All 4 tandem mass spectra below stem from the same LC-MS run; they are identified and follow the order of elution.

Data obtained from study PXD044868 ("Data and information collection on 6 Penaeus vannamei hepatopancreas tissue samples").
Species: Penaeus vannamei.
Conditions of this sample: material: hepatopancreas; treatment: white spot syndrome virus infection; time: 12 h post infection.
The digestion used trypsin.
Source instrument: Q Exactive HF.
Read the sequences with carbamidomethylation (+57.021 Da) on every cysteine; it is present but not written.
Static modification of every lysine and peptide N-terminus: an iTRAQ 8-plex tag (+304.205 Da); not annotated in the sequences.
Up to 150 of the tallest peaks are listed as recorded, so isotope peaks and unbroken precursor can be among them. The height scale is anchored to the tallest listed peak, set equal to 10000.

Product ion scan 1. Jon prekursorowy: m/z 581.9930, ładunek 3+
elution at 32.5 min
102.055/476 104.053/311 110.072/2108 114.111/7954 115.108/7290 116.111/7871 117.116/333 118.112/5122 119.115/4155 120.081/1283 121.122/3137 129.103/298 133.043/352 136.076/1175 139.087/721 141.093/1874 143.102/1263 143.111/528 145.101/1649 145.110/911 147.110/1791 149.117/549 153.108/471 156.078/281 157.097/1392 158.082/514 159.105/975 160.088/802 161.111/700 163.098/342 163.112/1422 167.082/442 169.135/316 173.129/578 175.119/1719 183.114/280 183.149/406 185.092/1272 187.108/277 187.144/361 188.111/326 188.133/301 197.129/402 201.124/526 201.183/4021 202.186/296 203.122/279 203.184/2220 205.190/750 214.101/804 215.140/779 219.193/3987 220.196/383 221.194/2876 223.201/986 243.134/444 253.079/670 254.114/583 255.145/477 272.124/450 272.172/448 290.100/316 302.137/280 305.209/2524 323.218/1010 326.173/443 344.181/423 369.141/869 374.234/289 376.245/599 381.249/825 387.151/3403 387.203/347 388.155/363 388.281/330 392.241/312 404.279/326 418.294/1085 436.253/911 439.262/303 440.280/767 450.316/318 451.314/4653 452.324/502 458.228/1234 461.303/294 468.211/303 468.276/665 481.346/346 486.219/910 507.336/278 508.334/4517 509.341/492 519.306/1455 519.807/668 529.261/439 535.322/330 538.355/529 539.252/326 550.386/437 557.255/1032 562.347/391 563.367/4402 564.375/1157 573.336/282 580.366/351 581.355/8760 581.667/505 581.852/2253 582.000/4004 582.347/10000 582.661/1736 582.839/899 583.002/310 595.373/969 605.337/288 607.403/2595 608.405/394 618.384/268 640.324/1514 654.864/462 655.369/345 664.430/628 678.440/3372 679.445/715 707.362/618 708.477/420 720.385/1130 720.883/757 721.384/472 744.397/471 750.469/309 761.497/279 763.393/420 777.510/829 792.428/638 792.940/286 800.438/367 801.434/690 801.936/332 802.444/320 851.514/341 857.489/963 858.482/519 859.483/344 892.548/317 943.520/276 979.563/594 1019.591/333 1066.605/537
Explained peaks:
  175.119 y1 +R
  272.172 y2 +P
  761.497 y4 +GK
  381.249 y4++
  519.306 y6++ +FE
  654.864 y9++ +VGD
  436.253 b1 +M
  535.322 b2 +V
  255.145 y2-NH3
  1019.591 y6-H2O
  102.055 imm. E
  104.053 imm. M
  114.111 tag reporter
  115.108 tag reporter
  116.111 tag reporter
  117.116 tag reporter
  118.112 tag reporter
  119.115 tag reporter
  121.122 tag reporter
  519.807 y6++ isotope
  655.369 y9++ isotope
Hits:
- MVGDFEGKPR - 90%
Bonds covered: 6 of 9
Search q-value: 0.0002

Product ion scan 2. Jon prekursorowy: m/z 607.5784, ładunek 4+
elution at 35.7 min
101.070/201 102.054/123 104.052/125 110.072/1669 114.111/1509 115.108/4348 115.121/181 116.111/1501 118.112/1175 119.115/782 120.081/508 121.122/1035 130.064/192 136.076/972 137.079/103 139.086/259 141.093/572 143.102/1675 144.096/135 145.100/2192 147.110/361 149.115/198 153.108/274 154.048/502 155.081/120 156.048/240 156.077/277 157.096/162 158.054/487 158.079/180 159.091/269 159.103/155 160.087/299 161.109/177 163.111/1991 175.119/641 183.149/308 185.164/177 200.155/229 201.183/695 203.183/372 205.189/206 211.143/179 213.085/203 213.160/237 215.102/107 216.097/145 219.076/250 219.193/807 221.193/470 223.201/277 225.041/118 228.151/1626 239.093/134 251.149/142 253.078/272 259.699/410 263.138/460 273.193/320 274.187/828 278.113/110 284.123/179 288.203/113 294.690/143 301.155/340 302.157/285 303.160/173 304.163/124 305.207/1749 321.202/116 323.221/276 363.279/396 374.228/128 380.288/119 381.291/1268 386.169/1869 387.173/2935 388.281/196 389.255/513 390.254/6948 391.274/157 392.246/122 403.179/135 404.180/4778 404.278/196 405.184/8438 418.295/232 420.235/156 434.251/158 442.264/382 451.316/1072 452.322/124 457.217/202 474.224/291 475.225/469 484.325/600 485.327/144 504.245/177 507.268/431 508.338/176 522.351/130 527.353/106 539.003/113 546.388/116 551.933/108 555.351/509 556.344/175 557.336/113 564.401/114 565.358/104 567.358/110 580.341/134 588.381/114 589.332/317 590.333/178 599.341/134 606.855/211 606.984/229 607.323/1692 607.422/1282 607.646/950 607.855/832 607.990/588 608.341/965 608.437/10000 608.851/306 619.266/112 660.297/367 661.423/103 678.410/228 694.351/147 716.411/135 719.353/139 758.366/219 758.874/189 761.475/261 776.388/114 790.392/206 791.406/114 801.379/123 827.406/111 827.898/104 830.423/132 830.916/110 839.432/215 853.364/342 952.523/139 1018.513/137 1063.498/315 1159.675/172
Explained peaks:
  175.119 y1 +R
  288.203 y2 +I
  484.325 y4 +PV
  678.410 y6 +GH
  1159.675 y11
  580.341 y11++
  392.246 b1 +S
  507.268 b2 +D
  719.353 b4 +PD
  790.392 b5 +A
  1018.513 b7 +VE
  776.388 b12++
  952.523 y18-NH3++
  102.054 imm. E
  110.072 imm. H
  114.111 tag reporter
  115.108 tag reporter
  115.121 tag reporter
  116.111 tag reporter
  118.112 tag reporter
  119.115 tag reporter
  121.122 tag reporter
  485.327 y4 isotope
Hits:
- SDPDAVELHPDAVVGHPVIR - 90%
Bonds covered: 11 of 19
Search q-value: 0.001
Taxon: Penaeus vannamei

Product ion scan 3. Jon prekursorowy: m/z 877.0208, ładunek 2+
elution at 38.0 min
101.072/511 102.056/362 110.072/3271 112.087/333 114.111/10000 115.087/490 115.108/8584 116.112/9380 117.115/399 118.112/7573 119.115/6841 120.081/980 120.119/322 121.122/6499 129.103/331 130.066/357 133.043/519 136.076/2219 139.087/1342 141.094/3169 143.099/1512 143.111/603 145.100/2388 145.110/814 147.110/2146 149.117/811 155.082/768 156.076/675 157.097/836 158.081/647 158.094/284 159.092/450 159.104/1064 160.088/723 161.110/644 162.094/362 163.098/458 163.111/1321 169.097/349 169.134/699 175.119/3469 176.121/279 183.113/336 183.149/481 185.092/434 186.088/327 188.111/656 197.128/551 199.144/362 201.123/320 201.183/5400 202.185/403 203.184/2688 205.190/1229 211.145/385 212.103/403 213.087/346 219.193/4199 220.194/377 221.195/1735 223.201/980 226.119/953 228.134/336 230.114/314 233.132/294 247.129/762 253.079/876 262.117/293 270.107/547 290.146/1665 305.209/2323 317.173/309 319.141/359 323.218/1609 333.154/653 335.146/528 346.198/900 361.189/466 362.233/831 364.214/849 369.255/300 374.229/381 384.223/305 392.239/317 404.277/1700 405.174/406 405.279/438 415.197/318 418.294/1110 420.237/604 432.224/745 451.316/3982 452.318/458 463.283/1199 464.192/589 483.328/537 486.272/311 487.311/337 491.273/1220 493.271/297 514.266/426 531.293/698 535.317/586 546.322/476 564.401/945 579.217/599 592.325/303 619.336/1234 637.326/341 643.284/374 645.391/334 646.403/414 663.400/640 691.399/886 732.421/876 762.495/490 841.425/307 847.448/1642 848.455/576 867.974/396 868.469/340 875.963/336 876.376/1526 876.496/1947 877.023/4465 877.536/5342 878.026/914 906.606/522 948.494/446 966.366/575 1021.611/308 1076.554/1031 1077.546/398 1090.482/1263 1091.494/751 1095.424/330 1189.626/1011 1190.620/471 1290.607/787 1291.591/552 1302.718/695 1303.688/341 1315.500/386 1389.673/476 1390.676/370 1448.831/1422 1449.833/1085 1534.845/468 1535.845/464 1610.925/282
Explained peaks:
  451.316 y1 +K
  564.401 y2 +L
  906.606 y5 +TQL
  1021.611 y6 +D
  362.233 b1 +G
  491.273 b2 +E
  619.336 b3 +Q
  732.421 b4 +L
  847.448 b5 +D
  948.494 b6 +T
  1076.554 b7 +Q
  1189.626 b8 +L
  1302.718 b9 +L
  463.283 a2
  877.023 parent++
  101.072 imm. Q
  102.056 imm. E
  114.111 tag reporter
  115.108 tag reporter
  116.112 tag reporter
  117.115 tag reporter
  118.112 tag reporter
  119.115 tag reporter
  120.119 tag reporter
  121.122 tag reporter
  452.318 y1 isotope
  848.455 b5 isotope
  1190.620 b8 isotope
Hits:
- GEQLDTQLLK - 99%
Bonds covered: 9 of 9
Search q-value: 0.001
Taxon: Penaeus vannamei

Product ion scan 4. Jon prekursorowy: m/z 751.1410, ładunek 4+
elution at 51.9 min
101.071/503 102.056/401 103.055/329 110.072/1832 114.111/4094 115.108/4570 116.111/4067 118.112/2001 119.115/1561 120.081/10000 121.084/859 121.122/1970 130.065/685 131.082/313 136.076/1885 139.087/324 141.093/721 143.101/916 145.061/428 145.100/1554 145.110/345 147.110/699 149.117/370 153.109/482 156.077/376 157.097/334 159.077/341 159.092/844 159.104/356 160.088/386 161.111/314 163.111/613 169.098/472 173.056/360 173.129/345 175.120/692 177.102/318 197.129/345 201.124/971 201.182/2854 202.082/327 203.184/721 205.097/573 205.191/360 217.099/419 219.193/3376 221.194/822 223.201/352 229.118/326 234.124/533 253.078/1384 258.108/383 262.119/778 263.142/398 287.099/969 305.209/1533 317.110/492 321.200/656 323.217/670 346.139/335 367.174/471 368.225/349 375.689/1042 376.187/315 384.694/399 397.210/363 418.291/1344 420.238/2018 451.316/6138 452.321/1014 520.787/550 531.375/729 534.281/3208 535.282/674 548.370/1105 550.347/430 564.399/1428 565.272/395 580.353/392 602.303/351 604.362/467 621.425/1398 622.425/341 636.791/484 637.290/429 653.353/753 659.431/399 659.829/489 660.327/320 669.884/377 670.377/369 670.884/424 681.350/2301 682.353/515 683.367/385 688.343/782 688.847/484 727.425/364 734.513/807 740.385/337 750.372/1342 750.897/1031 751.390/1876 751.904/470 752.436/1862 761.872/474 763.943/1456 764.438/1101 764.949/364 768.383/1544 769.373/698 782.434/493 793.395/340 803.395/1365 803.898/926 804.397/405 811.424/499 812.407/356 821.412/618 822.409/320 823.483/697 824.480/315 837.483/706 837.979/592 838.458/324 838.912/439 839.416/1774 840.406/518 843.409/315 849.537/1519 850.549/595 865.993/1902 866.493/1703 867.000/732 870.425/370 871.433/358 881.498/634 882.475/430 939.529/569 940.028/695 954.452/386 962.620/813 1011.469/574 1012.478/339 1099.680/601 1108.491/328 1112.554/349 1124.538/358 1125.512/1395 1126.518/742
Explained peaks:
  451.316 y1 +K
  564.399 y2 +I
  621.425 y3 +G
  734.513 y4 +L
  849.537 y5 +D
  962.620 y6 +I
  1099.680 y7 +H
  550.347 y7++
  763.943 y11++
  837.483 y12++ +F
  865.993 y13++ +G
  939.529 y14++ +F
  420.238 b1 +D
  534.281 b2 +N
  681.350 b3 +F
  768.383 b4 +S
  839.416 b5 +A
  1124.538 b8 +NGN
  669.884 y9-H2O++
  670.377 y9-NH3++
  821.412 b5-H2O
  1011.469 b16-H2O++
  1125.512 b18-H2O++
  653.353 a3
  740.385 a4
  811.424 a5
  131.082 internal SA-CO
  159.077 internal SA
  177.102 internal FG-CO
  201.124 internal ID-CO
  205.097 internal FG
  229.118 internal ID
  234.124 internal NF-CO
  258.108 internal QE
  262.119 internal NF
  101.071 imm. Q
  102.056 imm. E
  110.072 imm. H
  114.111 tag reporter
  115.108 tag reporter
  116.111 tag reporter
  118.112 tag reporter
  119.115 tag reporter
  121.122 tag reporter
  452.321 y1 isotope
  535.282 b2 isotope
  622.425 y3 isotope
  670.884 y9-NH3++ isotope
  682.353 b3 isotope
  764.438 y11++ isotope
  822.409 b5-H2O isotope
  837.979 y12++ isotope
  866.493 y13++ isotope
  867.000 y13++ 2nd isotope
  940.028 y14++ isotope
Hits:
- DNFSANGNFGFGIQEHIDLGIK - 99%
Bonds covered: 16 of 21
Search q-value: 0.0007
Taxon: Penaeus vannamei